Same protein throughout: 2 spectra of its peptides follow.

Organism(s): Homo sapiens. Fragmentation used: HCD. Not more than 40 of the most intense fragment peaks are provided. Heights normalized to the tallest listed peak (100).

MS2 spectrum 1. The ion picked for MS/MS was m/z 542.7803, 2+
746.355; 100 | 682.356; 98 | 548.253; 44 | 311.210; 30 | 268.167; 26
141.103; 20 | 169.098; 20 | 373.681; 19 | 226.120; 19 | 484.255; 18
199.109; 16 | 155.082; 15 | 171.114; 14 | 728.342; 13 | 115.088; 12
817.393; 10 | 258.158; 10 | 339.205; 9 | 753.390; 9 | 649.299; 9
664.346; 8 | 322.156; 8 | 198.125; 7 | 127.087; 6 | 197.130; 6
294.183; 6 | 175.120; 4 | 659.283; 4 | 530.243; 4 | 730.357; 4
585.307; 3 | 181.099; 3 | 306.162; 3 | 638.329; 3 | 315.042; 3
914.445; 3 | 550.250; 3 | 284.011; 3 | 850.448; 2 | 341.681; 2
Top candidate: LGPAPTPEM[+15.9949]R
Chance of being right: 0.99
Alternatives: -
Fragment assignments: 746.355 is y6; 682.356 is y6-CH4SO; 548.253 is y4; 311.210 is a4; 268.167 is b3; 141.103 is int(PA-CO); 169.098 is int(PA); 373.681 is y6^2; 226.120 is int(GPA); 484.255 is y4-CH4SO; 199.109 is int(PT); 155.082 is int(GP); 171.114 is b2; 728.342 is y6-H2O; 817.393 is y7; 258.158 is y2-CH4SO; 339.205 is b4; 753.390 is y7-CH4SO; 649.299 is y5; 322.156 is y2; 127.087 is int(GP-CO); 175.120 is y1; 530.243 is y4-H2O; 585.307 is y5-CH4SO; 181.099 is int(PT-H2O); 914.445 is y8; 850.448 is y8-CH4SO; 341.681 is y6-CH4SO^2

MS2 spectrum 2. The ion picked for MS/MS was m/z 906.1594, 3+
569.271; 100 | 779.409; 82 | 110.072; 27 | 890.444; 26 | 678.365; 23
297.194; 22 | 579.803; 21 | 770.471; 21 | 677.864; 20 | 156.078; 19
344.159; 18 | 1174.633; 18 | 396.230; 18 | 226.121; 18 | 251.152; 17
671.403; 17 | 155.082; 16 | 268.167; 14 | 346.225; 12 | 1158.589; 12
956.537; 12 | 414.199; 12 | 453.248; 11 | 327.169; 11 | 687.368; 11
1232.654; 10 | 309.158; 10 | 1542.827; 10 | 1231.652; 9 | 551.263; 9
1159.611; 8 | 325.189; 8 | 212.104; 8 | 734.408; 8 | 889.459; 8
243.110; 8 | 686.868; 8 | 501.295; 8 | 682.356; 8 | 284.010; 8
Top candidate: HLLHGLVADSN[+0.9840]LTLGPGLQPLPQTSH
Chance of being right: 0.99
Alternatives: -
Fragment assignments: 569.271 is y5; 779.409 is y7; 110.072 is imm(H); 890.444 is y8-NH3; 678.365 is b13-H2O^2 isotope; 579.803 is b11^2; 770.471 is b7; 677.864 is b13-H2O^2; 156.078 is y1; 344.159 is y3; 1174.633 is y11; 396.230 is int(PGLQ); 226.121 is int(QP); 251.152 is b2; 671.403 is b6; 155.082 is int(GP); 268.167 is int(LGP); 346.225 is b3-H2O; 1158.589 is b11; 956.537 is b9; 414.199 is int(PQTS); 327.169 is int(PQT); 687.368 is b13^2 isotope; 1232.654 is y12 isotope; 309.158 is int(PQT-H2O); 1542.827 is b15; 1231.652 is y12; 551.263 is y5-H2O; 325.189 is int(LGPG); 212.104 is int(GPG); 734.408 is b14-H2O^2; 889.459 is y8-H2O; 243.110 is y2; 686.868 is b13^2; 501.295 is b4; 682.356 is y6

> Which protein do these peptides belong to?
Insulin-like 3 (INSL3, P51460).

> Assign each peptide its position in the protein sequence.
LGPAPTPEMR (21-30), HLLHGLVADSNLTLGPGLQPLPQTSH (74-99).

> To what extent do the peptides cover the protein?
36 of its 131 residues (27%).